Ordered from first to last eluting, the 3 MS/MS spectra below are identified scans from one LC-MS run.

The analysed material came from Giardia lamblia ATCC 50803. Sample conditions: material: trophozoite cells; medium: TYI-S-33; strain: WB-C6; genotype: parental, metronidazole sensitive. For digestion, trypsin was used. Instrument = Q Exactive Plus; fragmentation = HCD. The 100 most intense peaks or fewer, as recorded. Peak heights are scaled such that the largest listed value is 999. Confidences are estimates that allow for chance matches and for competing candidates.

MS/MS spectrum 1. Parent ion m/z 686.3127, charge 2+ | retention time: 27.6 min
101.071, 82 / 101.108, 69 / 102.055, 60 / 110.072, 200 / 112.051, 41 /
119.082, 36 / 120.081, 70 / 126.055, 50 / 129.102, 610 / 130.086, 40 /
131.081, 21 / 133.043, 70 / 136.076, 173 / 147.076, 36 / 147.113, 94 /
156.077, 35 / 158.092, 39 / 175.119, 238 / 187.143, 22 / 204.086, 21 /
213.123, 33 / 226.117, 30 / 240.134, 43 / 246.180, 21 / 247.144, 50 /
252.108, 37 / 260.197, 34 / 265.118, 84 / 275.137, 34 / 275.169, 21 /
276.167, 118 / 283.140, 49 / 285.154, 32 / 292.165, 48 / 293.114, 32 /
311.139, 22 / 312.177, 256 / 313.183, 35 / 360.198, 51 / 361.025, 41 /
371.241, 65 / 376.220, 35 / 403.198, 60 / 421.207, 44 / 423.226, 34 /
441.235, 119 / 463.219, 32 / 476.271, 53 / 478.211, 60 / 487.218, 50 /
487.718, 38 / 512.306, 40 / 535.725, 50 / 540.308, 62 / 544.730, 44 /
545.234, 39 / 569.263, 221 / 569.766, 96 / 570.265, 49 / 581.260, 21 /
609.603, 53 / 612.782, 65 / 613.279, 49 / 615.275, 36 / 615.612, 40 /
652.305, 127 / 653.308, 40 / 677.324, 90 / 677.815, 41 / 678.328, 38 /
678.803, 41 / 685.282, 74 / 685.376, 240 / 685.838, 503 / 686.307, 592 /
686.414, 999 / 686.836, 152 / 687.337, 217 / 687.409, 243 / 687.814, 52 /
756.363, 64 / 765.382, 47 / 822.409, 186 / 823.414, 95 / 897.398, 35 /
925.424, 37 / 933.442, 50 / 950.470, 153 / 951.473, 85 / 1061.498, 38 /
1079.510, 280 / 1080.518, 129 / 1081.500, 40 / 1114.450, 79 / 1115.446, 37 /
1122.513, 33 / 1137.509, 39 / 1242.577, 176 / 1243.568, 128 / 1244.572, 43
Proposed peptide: FSPDDKYSEQR
Match probability: 99%
Formula: C59H86N16O22; Calculated mass: 1370.6103 Da
Peaks accounted for: Imm-Q at 101.07, Imm-K at 101.11, Imm-E at 102.06, Imm-F at 120.08, Imm-Y at 136.08, y(1)-NH3+ at 158.09, y(1)+ at 175.12, y(7)++ at 463.22, y(9)++ at 569.26, y(9)++ M+1 at 569.77, y(9)++ M+2 at 570.27, y(10)++ at 612.78, y(10)++ M+1 at 613.28, y(7)+ at 925.42, y(9)+ at 1137.51

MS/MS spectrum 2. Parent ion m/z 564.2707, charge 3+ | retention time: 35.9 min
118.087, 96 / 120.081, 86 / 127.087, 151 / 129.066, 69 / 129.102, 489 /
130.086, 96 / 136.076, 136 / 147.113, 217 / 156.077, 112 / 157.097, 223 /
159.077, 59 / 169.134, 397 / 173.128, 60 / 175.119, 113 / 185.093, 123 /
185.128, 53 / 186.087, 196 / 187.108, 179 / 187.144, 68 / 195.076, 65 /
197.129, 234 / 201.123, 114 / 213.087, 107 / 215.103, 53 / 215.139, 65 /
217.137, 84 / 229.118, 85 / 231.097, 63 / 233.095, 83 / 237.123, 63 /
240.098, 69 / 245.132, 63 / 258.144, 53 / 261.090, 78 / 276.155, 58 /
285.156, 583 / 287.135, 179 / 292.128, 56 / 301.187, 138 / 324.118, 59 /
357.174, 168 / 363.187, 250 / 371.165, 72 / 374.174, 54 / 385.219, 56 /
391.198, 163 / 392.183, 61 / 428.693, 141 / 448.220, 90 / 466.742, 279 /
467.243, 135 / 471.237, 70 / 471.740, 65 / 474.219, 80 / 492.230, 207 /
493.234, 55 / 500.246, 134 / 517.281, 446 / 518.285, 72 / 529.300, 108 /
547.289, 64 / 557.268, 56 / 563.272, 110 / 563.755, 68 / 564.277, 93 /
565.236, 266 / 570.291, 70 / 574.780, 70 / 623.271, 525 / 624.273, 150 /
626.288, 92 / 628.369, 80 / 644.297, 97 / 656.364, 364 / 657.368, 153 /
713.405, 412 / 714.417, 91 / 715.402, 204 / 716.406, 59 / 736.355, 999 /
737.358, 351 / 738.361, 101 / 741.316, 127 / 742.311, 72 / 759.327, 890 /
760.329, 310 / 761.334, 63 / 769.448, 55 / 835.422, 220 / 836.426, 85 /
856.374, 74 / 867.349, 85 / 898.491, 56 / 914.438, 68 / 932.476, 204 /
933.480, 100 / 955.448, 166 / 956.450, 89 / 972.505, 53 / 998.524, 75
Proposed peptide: KNAADGSDPVLMESEK
Match probability: 99%
Formula: C69H115N19O28S; Calculated mass: 1689.7880 Da
Peaks accounted for: y(1)-H2O+ at 129.10, y(1)-NH3+ at 130.09, y(1)+ at 147.11, y(2)-H2O+ at 258.14, y(2)+ at 276.16, y(3)+ at 363.19, b(8)-H2O++ at 371.17, internal-LME at 374.17, b(4)+ at 385.22, b(9)++ at 428.69, y(8)++ at 466.74, y(8)++ M+1 at 467.24, y(4)-H2O+ at 474.22, y(4)+ at 492.23, y(4)+ M+1 at 493.23, b(5)+ at 500.25, b(6)+ at 557.27, internal-PVLME at 570.29, y(5)+ at 623.27, y(5)+ M+1 at 624.27, b(7)-H2O+ at 626.29, b(7)+ at 644.30, y(6)+ at 736.36, y(6)+ M+1 at 737.36, y(6)+ M+2 at 738.36, b(8)-H2O+ at 741.32, b(8)+ at 759.33, b(8)+ M+1 at 760.33, b(8)+ M+2 at 761.33, y(7)+ at 835.42, y(7)+ M+1 at 836.43, b(9)+ at 856.37, y(8)+ at 932.48, y(8)+ M+1 at 933.48, b(10)+ at 955.45, b(10)+ M+1 at 956.45

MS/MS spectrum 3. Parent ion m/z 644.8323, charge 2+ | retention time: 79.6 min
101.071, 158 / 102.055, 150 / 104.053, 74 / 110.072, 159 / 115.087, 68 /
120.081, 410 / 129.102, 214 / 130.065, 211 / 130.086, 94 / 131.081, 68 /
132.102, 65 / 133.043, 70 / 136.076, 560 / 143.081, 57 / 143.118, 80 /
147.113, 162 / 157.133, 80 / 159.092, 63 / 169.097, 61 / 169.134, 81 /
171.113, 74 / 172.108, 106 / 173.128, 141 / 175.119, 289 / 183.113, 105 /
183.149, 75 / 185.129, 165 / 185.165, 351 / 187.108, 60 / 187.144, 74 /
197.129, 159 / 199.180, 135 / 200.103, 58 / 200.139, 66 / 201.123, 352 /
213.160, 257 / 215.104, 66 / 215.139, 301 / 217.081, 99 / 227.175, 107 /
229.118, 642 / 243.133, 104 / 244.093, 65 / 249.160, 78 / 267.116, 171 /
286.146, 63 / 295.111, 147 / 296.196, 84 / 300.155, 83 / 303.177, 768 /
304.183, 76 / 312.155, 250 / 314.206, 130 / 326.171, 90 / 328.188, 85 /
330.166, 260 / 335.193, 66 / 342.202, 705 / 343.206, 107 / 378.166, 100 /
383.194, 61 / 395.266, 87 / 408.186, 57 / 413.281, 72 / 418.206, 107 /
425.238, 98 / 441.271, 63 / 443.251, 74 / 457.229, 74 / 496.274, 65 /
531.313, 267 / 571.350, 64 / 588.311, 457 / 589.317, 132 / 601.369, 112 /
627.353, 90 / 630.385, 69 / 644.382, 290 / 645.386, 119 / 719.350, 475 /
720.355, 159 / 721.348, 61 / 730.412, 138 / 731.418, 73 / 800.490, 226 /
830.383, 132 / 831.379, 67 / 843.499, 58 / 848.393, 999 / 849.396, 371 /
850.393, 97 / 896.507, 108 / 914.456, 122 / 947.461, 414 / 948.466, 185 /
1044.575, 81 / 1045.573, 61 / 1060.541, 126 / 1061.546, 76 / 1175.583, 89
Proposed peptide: LDLVEMGLDQR
Match probability: 99%
Formula: C54H93N15O19S; Calculated mass: 1287.6493 Da
Peaks accounted for: Imm-Q at 101.07, Imm-E at 102.06, Imm-M at 104.05, y(1)+ at 175.12, a(2)+ at 201.12, b(2)+ at 229.12, y(2)+ at 303.18, y(2)+ M+1 at 304.18, a(3)+ at 314.21, internal-DLV at 328.19, b(3)+ at 342.20, b(3)+ M+1 at 343.21, y(3)+ at 418.21, b(4)+ at 441.27, internal-DLVE at 457.23, y(5)+ at 588.31, y(5)+ M+1 at 589.32, y(6)+ at 719.35, y(6)+ M+1 at 720.36, y(7)-H2O+ at 830.38, y(7)-H2O+ M+1 at 831.38, y(7)+ at 848.39, y(7)+ M+1 at 849.40, y(7)+ M+2 at 850.39, y(8)+ at 947.46, y(8)+ M+1 at 948.47, y(9)+ at 1060.54, y(9)+ M+1 at 1061.55